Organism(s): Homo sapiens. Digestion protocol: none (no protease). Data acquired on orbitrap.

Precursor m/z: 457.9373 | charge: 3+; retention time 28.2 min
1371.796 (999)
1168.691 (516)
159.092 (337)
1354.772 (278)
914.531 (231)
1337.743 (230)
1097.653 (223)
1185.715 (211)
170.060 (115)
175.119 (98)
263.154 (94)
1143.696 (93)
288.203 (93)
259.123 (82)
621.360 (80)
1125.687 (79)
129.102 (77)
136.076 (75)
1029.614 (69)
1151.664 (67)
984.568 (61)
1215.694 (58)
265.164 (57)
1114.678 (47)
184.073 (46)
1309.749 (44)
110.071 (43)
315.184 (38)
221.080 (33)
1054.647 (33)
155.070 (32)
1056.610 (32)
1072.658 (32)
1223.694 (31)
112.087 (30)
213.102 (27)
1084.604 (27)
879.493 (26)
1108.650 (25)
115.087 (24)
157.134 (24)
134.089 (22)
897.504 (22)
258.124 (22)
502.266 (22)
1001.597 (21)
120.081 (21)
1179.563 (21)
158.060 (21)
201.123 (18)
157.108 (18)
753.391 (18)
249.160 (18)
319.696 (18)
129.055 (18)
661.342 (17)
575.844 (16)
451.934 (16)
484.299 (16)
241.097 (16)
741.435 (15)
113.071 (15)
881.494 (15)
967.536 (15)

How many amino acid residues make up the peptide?
Residue count: 11.

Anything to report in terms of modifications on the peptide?
None to report.

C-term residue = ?
The residue is arginine (R).

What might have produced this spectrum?
WALSRGKRELR
Conf.: 99%

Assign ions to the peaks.
112.087: R-NH3 immonium, 157.108: y1-H2O, 159.092: W immonium, 175.119: y1, 258.124: b2, 288.203: y2, 451.934: prec-H2O+++, 741.435: y6-NH3, 984.568: y8-NH3, 1001.597: y8, 1056.610: a9, 1084.604: b9, 1097.653: y9-NH3, 1114.678: y9, 1168.691: y10-NH3, 1185.715: y10, 1371.796: prec